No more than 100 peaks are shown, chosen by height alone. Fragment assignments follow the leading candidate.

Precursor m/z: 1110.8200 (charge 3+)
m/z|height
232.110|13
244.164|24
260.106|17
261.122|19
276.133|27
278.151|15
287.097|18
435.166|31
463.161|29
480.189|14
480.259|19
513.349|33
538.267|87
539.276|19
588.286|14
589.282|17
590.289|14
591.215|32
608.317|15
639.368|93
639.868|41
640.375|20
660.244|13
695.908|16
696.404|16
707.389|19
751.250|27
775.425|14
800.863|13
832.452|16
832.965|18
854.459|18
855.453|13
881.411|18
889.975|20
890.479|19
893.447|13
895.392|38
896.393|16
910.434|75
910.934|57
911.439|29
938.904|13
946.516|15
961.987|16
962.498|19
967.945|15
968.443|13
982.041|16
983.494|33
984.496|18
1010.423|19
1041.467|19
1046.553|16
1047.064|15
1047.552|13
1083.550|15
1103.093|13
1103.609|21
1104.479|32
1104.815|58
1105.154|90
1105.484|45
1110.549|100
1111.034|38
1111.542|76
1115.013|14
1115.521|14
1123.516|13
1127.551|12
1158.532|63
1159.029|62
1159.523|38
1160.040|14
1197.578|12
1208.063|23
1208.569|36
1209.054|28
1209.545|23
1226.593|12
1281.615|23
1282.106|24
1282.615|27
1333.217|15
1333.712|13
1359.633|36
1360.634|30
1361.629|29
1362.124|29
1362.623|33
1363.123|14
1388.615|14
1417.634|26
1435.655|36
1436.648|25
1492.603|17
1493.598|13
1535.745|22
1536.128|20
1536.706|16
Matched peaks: 232.110 a2; 260.106 b2; 261.122 y2-NH3; 278.151 y2; 463.161 b4-NH3; 480.189 b4; 538.267 y4; 539.276 y4 iso1; 591.215 b5-NH3; 751.250 b6-NH3; 895.392 y7; 896.393 y7 iso1; 910.434 y15^2+; 910.934 y15^2+ iso1; 911.439 y15^2+ iso2; 938.904 b15-H2O^2+; 967.945 y16^2+; 968.443 y16^2+ iso1; 1010.423 y8; 1041.467 y17^2+; 1104.479 precursor-H2O^3+; 1104.815 precursor-H2O^3+ iso1; 1105.154 precursor-H2O^3+ iso2; 1105.484 precursor-H2O^3+ iso3; 1115.013 y18^2+; 1115.521 y18^2+ iso1; 1123.516 y9; 1158.532 y19^2+; 1159.029 y19^2+ iso1; 1159.523 y19^2+ iso2; 1208.063 y20^2+; 1208.569 y20^2+ iso1; 1417.634 y12-H2O; 1435.655 y12; 1436.648 y12 iso1; 1492.603 b12-H2O; 1493.598 b12-H2O iso1
Candidate sequences:
1. QMGYQC[+57.0215]FVSFFDLRDPSQIDNNEPYMK picked at isotope +1 0.50
2. QMGYQ[+0.9840]C[+57.0215]FVSFFDLRDPSQIDNNEPYMK 0.30
3. Q[+0.9840]MGYQC[+57.0215]FVSFFDLRDPSQIDNNEPYMK 0.10
Organism: Homo sapiens; Neutral mass: 3329.438 Da (M+1 peak)

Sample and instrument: The sample was obtained from Homo sapiens. Recorded for this sample: material: glioblastoma cell line cells. Precursors were fragmented using HCD.